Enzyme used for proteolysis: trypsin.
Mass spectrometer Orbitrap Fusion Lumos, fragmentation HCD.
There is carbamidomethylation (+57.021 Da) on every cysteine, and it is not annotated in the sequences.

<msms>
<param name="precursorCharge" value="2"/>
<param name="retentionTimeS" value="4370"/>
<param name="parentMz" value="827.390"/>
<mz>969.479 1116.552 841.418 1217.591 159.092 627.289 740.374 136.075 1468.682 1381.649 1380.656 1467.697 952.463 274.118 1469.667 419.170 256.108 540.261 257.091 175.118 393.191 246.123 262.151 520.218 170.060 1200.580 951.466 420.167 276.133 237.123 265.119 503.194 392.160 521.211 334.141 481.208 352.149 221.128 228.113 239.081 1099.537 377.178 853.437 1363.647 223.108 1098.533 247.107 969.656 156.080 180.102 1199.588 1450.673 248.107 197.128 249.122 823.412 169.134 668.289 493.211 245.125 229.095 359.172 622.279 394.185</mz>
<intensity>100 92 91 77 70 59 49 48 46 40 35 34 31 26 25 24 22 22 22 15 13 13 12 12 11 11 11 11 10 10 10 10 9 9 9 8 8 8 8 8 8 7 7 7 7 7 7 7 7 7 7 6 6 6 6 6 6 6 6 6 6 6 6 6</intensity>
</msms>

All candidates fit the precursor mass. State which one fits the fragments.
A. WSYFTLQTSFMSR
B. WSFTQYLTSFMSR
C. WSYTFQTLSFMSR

Answer: C
Per candidate, the matched b and y ions number 10 for A, 9 for B and 13 for C.

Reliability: 99%
Assigned peaks:
y1: 175.12
y2: 262.15
y3: 393.19
y4: 540.26
y5: 627.29
y6: 740.37
y7: 841.42
y8: 969.48
y9: 1116.55
y10: 1217.59
y11: 1380.66
y12: 1467.70
b2: 274.12
y2-NH3: 245.13
y7-H2O: 823.41
y8-H2O: 951.47
y8-NH3: 952.46
y9-H2O: 1098.53
y9-NH3: 1099.54
y10-H2O: 1199.59
y10-NH3: 1200.58
y11-NH3: 1363.65
y12-NH3: 1450.67
b2-H2O: 256.11
b3-H2O: 419.17
b4-H2O: 520.22
a2: 246.12
int. TF-CO: 221.13
int. YT-CO: 237.12
int. YT-H2O: 247.11
int. TF: 249.12
int. YT: 265.12
int. FQ: 276.13
int. SYT-H2O: 334.14
int. SYT: 352.15
imm(Y): 136.08
imm(W): 159.09
y11+i: 1381.65